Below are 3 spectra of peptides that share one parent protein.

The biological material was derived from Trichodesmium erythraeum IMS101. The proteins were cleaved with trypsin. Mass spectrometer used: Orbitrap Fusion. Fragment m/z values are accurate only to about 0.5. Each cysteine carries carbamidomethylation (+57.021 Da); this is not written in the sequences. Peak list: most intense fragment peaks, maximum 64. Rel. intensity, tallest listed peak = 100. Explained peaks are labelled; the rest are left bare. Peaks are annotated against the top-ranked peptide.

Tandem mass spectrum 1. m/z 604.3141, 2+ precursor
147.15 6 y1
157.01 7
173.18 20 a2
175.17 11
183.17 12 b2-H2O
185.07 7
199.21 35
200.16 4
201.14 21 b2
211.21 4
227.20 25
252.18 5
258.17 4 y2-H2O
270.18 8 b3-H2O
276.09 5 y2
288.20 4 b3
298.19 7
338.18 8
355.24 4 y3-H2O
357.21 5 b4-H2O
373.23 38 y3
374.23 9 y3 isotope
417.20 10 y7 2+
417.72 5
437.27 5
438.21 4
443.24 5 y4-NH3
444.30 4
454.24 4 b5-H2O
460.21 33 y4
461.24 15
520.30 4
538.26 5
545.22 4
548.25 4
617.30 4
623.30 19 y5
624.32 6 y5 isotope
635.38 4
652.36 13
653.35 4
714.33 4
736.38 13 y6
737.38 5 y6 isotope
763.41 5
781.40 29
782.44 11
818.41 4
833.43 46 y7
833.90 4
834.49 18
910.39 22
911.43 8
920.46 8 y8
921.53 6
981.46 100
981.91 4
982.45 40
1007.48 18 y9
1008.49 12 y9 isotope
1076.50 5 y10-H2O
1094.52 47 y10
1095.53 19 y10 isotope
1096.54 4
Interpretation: ISSSPLYSPEK
Conf.: 99%

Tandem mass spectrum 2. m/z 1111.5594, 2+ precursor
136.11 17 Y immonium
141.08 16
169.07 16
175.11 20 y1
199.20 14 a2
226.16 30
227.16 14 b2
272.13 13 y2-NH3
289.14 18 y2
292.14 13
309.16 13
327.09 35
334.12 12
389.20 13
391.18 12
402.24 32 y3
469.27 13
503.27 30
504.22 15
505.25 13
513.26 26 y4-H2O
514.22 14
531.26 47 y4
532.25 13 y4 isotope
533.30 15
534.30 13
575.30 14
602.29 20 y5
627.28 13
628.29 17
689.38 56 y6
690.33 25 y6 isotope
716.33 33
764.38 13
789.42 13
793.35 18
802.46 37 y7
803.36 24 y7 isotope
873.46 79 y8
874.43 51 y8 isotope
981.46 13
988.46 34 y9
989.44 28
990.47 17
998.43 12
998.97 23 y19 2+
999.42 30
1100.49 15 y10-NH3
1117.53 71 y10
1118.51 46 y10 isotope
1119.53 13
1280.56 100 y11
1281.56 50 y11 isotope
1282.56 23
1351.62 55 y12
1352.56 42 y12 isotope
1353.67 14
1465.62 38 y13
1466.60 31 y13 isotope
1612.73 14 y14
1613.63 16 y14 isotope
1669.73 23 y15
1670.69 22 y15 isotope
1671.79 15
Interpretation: LIPAGTGFNAYEDALSAEINR
Conf.: 99%

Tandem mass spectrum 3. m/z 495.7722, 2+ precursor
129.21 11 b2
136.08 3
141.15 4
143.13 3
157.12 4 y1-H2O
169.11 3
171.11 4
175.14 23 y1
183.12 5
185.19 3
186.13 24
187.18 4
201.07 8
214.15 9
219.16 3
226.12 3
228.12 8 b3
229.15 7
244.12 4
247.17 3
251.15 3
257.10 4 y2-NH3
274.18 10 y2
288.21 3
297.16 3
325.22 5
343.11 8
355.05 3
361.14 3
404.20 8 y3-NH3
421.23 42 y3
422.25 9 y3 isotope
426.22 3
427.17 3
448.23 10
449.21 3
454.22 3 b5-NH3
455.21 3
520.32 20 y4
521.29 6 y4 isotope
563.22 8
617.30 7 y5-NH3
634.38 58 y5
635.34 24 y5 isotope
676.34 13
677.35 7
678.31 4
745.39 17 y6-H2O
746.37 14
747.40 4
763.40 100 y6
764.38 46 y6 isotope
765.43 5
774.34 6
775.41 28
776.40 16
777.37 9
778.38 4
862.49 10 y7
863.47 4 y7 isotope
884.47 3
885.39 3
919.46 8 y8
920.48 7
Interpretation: AGVENVFVR
Conf.: 99%

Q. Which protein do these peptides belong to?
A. DNA-directed RNA polymerase subunit beta' (rpoC2, Q110H3).

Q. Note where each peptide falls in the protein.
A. AGVENVFVR (281-289), ISSSPLYSPEK (525-535), LIPAGTGFNAYEDALSAEINR (1272-1292).

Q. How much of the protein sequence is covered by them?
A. 41 out of 1415 residues (3%).